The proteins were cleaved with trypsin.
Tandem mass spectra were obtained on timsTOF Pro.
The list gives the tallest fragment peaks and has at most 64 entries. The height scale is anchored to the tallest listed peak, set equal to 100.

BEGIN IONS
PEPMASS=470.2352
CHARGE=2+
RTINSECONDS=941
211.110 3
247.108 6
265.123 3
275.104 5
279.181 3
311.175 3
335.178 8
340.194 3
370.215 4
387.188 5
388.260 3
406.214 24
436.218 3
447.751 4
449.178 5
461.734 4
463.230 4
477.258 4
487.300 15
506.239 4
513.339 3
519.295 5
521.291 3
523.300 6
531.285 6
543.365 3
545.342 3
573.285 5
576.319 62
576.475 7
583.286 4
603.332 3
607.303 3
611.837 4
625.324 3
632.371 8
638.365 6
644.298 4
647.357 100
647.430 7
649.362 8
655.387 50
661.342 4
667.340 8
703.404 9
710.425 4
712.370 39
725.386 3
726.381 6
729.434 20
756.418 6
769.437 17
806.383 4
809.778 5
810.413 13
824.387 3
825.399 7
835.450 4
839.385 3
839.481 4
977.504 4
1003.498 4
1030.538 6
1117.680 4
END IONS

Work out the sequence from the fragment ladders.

At charge 2+, a precursor m/z of 470.2352 gives a neutral mass of 938.456 Da.

The y series is read from the C-terminus and starts from water plus a proton (19.018):
y 335.178: +316.160 = an unresolved gap
y 406.214: +71.036 = A
y 519.295: +113.081 = L/I
y 576.319: +57.024 = G
y 647.357: +71.038 = A
y 810.413: +163.056 = Y
From the final y ion to the full peptide (MH+): 129.05 = E

These singly charged ions give only part of the sequence: EYAGLA[gap 316.160]. Read L as L or I.

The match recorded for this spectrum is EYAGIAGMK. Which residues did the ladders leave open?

GMK weighs 316.157, for the gap of 316.160.
Peptide mass: 938.453 Da (calculated).

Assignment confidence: almost certain, 99%
Assignments: 265.12 -> a2; 275.10 -> b2-H2O; 335.18 -> y3; 406.21 -> y4; 519.30 -> y5; 576.32 -> y6; 644.30 -> b7-H2O; 647.36 -> y7; 810.41 -> y8